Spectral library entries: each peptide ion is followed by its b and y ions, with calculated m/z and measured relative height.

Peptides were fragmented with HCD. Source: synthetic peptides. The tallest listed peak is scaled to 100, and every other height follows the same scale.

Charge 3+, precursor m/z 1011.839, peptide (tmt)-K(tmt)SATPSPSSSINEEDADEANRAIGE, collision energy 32
205.082 7 y2+
294.218 2 b1++
318.166 2 y3+
337.734 4 b2++
373.252 14 b3++
389.203 2 y4+
423.776 61 b4++
515.818 77 b6++
545.304 7 y5+
564.345 2 b7++
587.428 9 b1+
607.861 32 b8++
651.377 39 b9++
659.347 9 y6+
674.460 4 b2+
694.893 100 b10++
730.384 23 y7+
745.497 12 b3+
751.435 50 b11++
808.456 48 b12++
846.545 46 b4+
859.427 41 y8+
872.978 45 b13++
937.499 21 b14++
974.454 20 y9+
995.012 34 b15++
1002.443 16 y19++
1030.630 36 b6+
1045.491 39 y10+
1088.045 20 b17++
1094.485 9 y21++
1152.566 7 b18++
1160.518 29 y11+
1188.084 4 b19++
1214.714 5 b8+
1289.560 21 y12+
1301.747 5 b9+
1358.675 2 b22++
1388.779 5 b10+
1418.603 14 y13+
1501.863 4 b11+
1532.646 23 y14+
1645.730 2 y15+
1732.762 2 y16+

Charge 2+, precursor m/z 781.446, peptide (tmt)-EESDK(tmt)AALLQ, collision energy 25
147.076 8 y1+
260.160 6 y2+
359.213 5 b1+
488.255 5 b2+
524.290 6 b5++
559.808 7 b6++
595.327 19 b7++
651.869 55 b8++
690.314 22 b4+
708.411 100 b9++
872.577 13 y6+
1074.636 2 y8+
1189.646 2 b7+
1302.731 2 b8+

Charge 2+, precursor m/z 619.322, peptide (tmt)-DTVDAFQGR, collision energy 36
175.119 22 y1+
232.140 8 y2+
345.197 24 b1+
347.169 2 y6++
360.199 5 y3+
446.245 16 b2+
507.267 5 y4+
545.313 13 b3+
578.305 99 y5+
660.340 100 b4+
693.331 11 y6+
731.377 62 b5+
792.400 8 y7+
878.446 21 b6+
893.448 34 y8+
1006.504 5 b7+
1063.526 9 b8+

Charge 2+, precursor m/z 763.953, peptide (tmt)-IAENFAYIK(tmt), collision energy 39
343.254 79 b1+
376.276 100 y1+
414.291 42 b2+
489.360 46 y2+
543.334 41 b3+
652.423 44 y3+
657.377 44 b4+
723.460 29 y4+
804.445 33 b5+
870.529 14 y5+
875.482 43 b6+
984.572 15 y6+
1038.546 32 b7+
1113.614 9 y7+
1151.630 13 b8+
1184.651 24 y8+

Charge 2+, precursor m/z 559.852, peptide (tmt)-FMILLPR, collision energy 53
175.119 39 y1+
272.172 31 y2+
377.239 68 b1+
385.256 5 y3+
498.340 4 y4+
508.279 100 b2+
611.424 4 y5+
621.363 47 b3+
734.447 7 b4+
742.464 4 y6+

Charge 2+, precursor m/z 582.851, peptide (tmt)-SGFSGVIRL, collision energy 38
132.102 3 y1+
288.203 10 y2+
317.202 18 b1+
374.224 11 b2+
401.287 5 y3+
500.355 1 y4+
517.303 46 b8++
521.292 14 b3+
557.377 6 y5+
608.324 12 b4+
644.409 8 y6+
665.346 87 b5+
764.414 100 b6+
791.477 4 y7+
848.499 18 y8+
877.498 24 b7+

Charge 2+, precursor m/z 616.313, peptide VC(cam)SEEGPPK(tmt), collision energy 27
260.106 59 b2+
347.138 15 b3+
376.276 30 y1+
473.328 23 y2+
476.181 16 b4+
570.381 100 y3+
605.224 17 b5+
627.403 97 y4+
662.245 11 b6+
756.445 30 y5+
885.488 7 y6+
972.520 22 y7+

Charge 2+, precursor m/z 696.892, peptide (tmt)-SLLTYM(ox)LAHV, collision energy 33
255.145 100 y2+
317.202 5 b1+
326.182 18 y3+
430.286 6 b2+
439.266 4 y4+
543.370 14 b3+
586.302 2 y5+
644.418 21 b4+
807.481 24 b5+
954.517 24 b6+
1067.601 15 b7+
1138.638 32 b8+

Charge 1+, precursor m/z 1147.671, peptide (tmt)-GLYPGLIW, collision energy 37
205.097 3 y1+
287.192 45 b1+
318.181 4 y2+
400.276 100 b2+
563.339 71 b3+
585.340 3 y5+
660.392 4 b4+
717.413 35 b5+
830.497 16 b6+
943.581 4 b7+